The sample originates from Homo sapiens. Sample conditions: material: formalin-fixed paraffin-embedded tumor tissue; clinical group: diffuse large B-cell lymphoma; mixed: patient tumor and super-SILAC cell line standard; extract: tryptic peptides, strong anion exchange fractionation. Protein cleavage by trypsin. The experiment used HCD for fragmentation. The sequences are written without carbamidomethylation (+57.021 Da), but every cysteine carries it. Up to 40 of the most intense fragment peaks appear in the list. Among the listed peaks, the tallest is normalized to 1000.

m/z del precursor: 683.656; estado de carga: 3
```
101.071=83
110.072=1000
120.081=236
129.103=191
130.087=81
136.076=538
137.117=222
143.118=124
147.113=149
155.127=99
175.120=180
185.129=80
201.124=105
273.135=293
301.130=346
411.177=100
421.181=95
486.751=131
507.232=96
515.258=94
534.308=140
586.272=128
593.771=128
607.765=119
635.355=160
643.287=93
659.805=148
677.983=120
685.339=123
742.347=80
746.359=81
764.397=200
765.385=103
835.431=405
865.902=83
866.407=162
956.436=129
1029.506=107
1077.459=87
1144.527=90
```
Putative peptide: HYQEAYLN(deam)GHAETPVYR, 0.99
Mods: deamidation on N8; Elemental formula: C92H129N25O29; Theoretical neutral mass: 2047.9388 Da; Bonds covered: 11 of 16; From protein: Nuclear receptor coactivator 3 (NCOA3, Q9Y6Q9); Protein positions: 318-334; Organism: Homo sapiens; Precursor neutral mass: 2047.946 Da; Order not shown by the fragments: Q3-E4, A5-L7, P14-Y16
Interpreted peaks:
```
101.071=83 immonium Q
110.072=1000 immonium H
120.081=236 ?
129.103=191 ?
130.087=81 ?
136.076=538 immonium Y
137.117=222 ?
143.118=124 ?
147.113=149 ?
155.127=99 ?
175.120=180 y(1)
185.129=80 ?
201.124=105 ?
273.135=293 a(2)
301.130=346 b(2)
411.177=100 b(3)-H2O
421.181=95 ?
486.751=131 y(8)²⁺
507.232=96 ?
515.258=94 y(9)²⁺
534.308=140 y(4)
586.272=128 ?
593.771=128 ?
607.765=119 b(10)²⁺
635.355=160 y(5)
643.287=93 b(11)²⁺
659.805=148 ?
677.983=120 parent-NH3³⁺
685.339=123 ?
742.347=80 ?
746.359=81 y(13)²⁺
764.397=200 y(6)
765.385=103 ?
835.431=405 y(7)
865.902=83 y(15)-H2O²⁺
866.407=162 y(15)-NH3²⁺
956.436=129 y(16)²⁺
1029.506=107 y(9)
1077.459=87 b(9)
1144.527=90 y(10)
```